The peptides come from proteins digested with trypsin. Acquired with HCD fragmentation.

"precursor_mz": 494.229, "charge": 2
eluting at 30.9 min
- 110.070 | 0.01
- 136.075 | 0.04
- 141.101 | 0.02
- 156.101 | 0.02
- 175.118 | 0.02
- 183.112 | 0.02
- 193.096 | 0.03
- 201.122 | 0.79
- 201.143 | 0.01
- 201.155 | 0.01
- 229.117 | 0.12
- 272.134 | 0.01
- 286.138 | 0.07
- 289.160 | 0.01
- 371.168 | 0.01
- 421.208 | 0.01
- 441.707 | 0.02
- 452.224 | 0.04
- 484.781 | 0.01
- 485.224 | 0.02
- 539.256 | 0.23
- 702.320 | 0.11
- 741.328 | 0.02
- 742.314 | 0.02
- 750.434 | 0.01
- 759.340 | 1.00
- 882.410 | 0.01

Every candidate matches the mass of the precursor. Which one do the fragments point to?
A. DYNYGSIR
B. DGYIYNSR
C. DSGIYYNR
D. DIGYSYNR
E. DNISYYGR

D, which is DIGYSYNR.

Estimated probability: 99%
Annotated peaks:
759.34,y6
201.12,a2
539.26,y4
229.12,b2
702.32,y5
286.14,b3
136.08,immonium Y
452.22,y3
742.31,y6-17
485.22,prec-18(2+)
175.12,y1
741.33,y6-18
371.17,y6-18(2+)
421.21,int(IGYS)
272.13,y2-17
289.16,y2